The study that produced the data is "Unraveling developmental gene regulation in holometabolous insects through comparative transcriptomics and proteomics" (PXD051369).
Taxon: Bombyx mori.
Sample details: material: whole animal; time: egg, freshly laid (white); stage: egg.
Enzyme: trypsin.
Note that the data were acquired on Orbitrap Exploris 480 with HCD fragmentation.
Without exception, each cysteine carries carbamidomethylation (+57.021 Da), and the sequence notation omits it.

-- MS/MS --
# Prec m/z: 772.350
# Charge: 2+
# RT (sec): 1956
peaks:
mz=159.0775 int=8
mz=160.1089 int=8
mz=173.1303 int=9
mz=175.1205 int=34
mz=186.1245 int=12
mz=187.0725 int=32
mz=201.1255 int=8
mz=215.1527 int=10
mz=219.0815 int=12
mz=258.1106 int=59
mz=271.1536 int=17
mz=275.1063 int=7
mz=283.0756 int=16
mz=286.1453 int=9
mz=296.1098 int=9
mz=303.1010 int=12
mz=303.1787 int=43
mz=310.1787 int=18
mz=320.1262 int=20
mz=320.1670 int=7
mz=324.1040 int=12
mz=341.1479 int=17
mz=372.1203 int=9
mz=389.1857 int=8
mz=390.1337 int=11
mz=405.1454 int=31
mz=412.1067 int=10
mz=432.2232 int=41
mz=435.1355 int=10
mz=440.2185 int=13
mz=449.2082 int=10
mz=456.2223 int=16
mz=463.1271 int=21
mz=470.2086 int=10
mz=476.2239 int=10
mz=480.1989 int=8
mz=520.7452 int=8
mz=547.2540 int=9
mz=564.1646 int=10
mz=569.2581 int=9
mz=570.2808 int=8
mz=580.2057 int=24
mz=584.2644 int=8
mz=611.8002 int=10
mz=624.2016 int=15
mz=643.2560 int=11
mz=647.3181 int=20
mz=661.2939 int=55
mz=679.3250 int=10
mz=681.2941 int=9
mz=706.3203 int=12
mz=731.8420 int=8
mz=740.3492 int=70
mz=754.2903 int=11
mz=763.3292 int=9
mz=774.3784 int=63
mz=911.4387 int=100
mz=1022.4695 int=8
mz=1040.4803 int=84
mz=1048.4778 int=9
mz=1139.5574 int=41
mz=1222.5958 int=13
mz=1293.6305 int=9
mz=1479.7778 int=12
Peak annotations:
- a2, 159.08
- y1, 175.12
- b2, 187.07
- int(AM(+15.99)), 219.08
- b3, 258.11
- y2, 303.18
- b4-CH4SO, 341.15
- b4, 405.15
- y3, 432.22
- b5-CH4SO, 440.22
- y7^2+, 456.22
- y8^2+, 520.75
- y4, 547.25
- b6-CH4SO, 569.26
- y9^2+, 570.28
- y11-CH4SO^2+, 647.32
- y5, 661.29
- y11^2+, 679.33
- b7-CH4SO, 706.32
- p-CH4SO^2+, 740.35
- y6, 774.38
- y7, 911.44
- y8-H2O, 1022.47
- y8, 1040.48
- b10-CH4SO, 1048.48
- y9, 1139.56
- y10-CH4SO, 1222.60
- y11-CH4SO, 1293.63
Matches: {"GEAM(+15.99)VEHLNDEQR": "99%"}
Chemical formula: C61H98N20O25S | Theoretical neutral mass: 1542.6733 Da | Bonds covered: 11 of 12 | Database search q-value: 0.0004 | From protein: Short-chain dehydrogenase/reductase (BmSDR1, D4Q9I1) | Position in protein: 209-221 | Taxon: Bombyx mori | Neutral mass: 1542.685 Da